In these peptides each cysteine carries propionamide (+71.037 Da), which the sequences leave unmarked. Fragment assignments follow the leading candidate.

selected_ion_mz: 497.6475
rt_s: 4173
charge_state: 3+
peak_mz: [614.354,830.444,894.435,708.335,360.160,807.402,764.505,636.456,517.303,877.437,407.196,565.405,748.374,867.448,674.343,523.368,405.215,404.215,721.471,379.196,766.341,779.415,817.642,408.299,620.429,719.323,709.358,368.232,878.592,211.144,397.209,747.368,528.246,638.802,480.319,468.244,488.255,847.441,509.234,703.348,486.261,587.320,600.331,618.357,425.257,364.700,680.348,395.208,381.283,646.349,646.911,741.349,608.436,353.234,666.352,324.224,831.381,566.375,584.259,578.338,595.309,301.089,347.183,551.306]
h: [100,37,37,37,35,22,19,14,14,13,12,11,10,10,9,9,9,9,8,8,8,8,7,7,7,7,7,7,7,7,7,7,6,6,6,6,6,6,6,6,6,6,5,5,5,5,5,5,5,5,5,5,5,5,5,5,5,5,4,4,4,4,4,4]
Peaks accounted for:
397.209,int. PIGE
404.215,y4
517.303,y5
523.368,b5
614.354,y6
636.456,b6
764.505,b7
Putative IDs:
  AKPLLLQLPIGEAK: 90%
Modified residues: none | Error: -1.7 ppm | Share of listed intensity explained: 25% | Backbone bonds with an ion: 6 of 13 | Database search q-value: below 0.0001 | Protein match: Ribosome-releasing factor 2, mitochondrial (GFM2, Q969S9) | Location: 217-230 | Observed mass: 1489.921 Da | Residues whose order the peaks leave open: A1-L5, G11-K14

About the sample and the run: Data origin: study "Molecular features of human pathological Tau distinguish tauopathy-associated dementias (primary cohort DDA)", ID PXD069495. Sample from Homo sapiens. Conditions of this sample: material: cerebral cortex; clinical group: chronic traumatic encephalopathy; extract: sarkosyl-insoluble fraction. Proteins were cut into peptides with trypsin. Measured on timsTOF Pro.